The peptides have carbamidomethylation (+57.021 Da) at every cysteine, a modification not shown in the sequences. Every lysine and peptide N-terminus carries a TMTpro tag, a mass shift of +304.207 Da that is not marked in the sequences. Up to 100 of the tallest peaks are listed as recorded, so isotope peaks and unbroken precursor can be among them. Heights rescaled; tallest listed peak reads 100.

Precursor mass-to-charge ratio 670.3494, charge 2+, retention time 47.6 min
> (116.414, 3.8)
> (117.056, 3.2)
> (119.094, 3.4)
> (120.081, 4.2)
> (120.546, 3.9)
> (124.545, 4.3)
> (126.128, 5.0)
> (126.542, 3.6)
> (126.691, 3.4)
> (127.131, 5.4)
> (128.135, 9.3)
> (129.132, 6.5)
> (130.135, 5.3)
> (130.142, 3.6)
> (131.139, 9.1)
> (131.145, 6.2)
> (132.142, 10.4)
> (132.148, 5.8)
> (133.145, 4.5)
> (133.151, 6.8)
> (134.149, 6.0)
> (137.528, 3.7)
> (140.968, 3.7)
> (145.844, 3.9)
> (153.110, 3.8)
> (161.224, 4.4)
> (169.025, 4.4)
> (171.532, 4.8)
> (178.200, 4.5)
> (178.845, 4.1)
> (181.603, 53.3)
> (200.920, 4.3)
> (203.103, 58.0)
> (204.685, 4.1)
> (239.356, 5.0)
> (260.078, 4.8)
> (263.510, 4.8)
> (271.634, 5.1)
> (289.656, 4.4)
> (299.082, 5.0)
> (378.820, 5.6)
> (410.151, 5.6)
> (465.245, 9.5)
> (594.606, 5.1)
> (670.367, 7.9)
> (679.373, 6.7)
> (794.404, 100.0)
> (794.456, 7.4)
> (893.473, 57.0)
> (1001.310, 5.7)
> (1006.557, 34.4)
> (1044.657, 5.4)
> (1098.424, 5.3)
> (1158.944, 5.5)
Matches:
1) CTLDVIMPS - 98%
Chemical formula: C51[13C]7H99N11[15N]2O18S2
Share of listed intensity explained: 62%
Cleavages seen: 6 of 8
Species: Mus musculus
Observed mass: 1338.684 Da
Termini: one end was not made by the enzyme
Identified fragments: 126.13 [reporter], 127.13 [reporter], 128.14 [reporter], 129.13 [reporter], 130.14 [reporter], 130.14 [reporter], 131.14 [reporter], 131.15 [reporter], 132.14 [reporter], 132.15 [reporter], 133.15 [reporter], 133.15 [reporter], 134.15 [reporter], 203.10 [y2], 465.25 [b1], 679.37 [b3], 794.40 [b4], 893.47 [b5], 1006.56 [b6]

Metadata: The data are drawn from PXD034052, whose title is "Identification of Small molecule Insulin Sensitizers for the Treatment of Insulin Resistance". Derived from Mus musculus. Experimental condition: multiplex: pooled TMTpro-16plex channels of mixed experimental conditions. Enzymatic digestion was performed using trypsin. Fragmentation by HCD; spectra measured on Orbitrap Eclipse.